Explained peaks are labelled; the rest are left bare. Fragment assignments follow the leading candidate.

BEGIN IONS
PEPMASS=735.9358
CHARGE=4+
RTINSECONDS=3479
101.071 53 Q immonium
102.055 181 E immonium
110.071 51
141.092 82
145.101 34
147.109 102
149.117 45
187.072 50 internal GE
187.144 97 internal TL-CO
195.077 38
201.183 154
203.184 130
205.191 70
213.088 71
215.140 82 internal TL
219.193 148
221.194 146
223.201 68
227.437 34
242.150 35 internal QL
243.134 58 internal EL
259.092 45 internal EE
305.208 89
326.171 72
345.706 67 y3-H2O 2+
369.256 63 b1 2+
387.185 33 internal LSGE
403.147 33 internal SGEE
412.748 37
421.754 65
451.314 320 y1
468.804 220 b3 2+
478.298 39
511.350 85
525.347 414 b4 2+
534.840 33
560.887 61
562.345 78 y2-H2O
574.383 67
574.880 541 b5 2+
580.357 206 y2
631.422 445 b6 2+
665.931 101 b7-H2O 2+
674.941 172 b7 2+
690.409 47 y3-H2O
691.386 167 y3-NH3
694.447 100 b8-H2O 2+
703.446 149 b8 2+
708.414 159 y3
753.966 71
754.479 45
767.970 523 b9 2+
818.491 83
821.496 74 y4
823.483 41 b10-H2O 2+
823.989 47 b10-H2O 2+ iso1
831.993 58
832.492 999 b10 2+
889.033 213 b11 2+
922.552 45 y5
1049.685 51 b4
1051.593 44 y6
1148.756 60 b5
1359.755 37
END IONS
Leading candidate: (itraq8)-K(itraq8)AQLVLSGEELLETLQEK(itraq8) (very strong, 99%)
Modified residues: an iTRAQ 8-plex tag on the N-terminus, an iTRAQ 8-plex tag on K1 and an iTRAQ 8-plex tag on K18; Elemental formula: C110[13C]21H226N31[15N]3O40; Precursor mass error: -5.8 ppm; Neutral mass: 2939.714 Da

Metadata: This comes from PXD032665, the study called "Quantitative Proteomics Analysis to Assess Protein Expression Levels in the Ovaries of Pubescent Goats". In terms of species, the sample is from Capra hircus. Sample conditions: strain: Anhui white goat; material: ovary; itraq mix: prepubertal and pubertal ovaries. enzyme=trypsin. Instrument | Q Exactive HF.